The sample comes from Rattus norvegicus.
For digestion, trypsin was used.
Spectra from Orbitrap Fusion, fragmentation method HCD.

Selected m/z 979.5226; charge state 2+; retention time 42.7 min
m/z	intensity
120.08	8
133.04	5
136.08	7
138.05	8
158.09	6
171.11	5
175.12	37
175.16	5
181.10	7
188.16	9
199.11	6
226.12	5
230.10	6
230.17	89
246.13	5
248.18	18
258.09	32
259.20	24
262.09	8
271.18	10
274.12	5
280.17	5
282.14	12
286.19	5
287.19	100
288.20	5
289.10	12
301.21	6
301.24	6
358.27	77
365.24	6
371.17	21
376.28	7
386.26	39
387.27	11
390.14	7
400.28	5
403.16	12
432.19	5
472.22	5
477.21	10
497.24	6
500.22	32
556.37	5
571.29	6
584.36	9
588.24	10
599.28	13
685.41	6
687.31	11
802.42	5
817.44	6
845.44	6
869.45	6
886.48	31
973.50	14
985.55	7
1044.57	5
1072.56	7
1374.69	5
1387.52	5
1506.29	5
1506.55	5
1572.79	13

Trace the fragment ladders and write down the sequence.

The precursor appears at m/z 979.5226 with charge 2+; its neutral mass is 1957.031 Da.

y series, C-terminal end first, starting from the mass of water plus a proton (19.018):
y1 175.12: +156.10 = R
y2 288.20: +113.08 = L/I
y3 387.27: +99.07 = V
y ion 886.48: +499.21 = unidentified residues
y ion 985.55: +99.07 = V
y ion 1374.69: +389.14 = unidentified residues
y ion 1572.79: +198.10 = a gap that could be P + T
Taking the last y ion from MH+ leaves 385.25 = a gap that could be R, or G + V, after taking off the terminal +229.16

b ladder from the N-terminus, baseline proton = 1.007:
b1 287.19: +286.18 = G with the terminal +229.16
b2 386.26: +99.07 = V
b4 584.36: +198.10 = a gap that could be P + T
b5 685.41: +101.05 = T
b6 845.44: +160.03 = C(+57.02)
b7 973.50: +128.06 = Q
b8 1072.56: +99.06 = V

Sequence with mass gaps: (tmt)-GV[198.10 Da]TC(cam)QV[499.21 Da]VLR. L = Leu or Ile.

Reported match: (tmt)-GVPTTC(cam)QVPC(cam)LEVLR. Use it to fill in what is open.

The gap of 198.10 is PT, calculated 198.100.
The gap of 499.21 is PC(cam)LE, calculated 499.210.
The peptide's calculated mass is 1957.033 Da.

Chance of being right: 99%
Explained peaks: 133.04 [immonium C(cam)], 158.09 [y1-NH3], 171.11 [int. PT-CO], 175.12 [y1], 181.10 [int. PT-H2O], 199.11 [int. PT], 230.10 [int. PC(cam)-CO], 230.17 [intact tag], 246.13 [int. C(cam)L-CO], 258.09 [int. PC(cam)], 259.20 [a1], 262.09 [int. TC(cam)], 271.18 [y2-NH3], 274.12 [int. C(cam)L], 287.19 [b1], 288.20 [y2], 289.10 [int. C(cam)Q], 358.27 [a2], 371.17 [int. PC(cam)L], 386.26 [b2], 387.27 [y3], 390.14 [int. TC(cam)Q], 403.16 [int. C(cam)LE], 500.22 [int. PC(cam)LE], 556.37 [a4], 584.36 [b4], 588.24 [int. PTTC(cam)Q], 599.28 [int. PC(cam)LEV], 685.41 [b5], 687.31 [int. PTTC(cam)QV], 817.44 [a6], 845.44 [b6], 869.45 [y7-NH3], 886.48 [y7], 973.50 [b7], 985.55 [y8], 1044.57 [a8], 1072.56 [b8], 1374.69 [y11], 1572.79 [y13]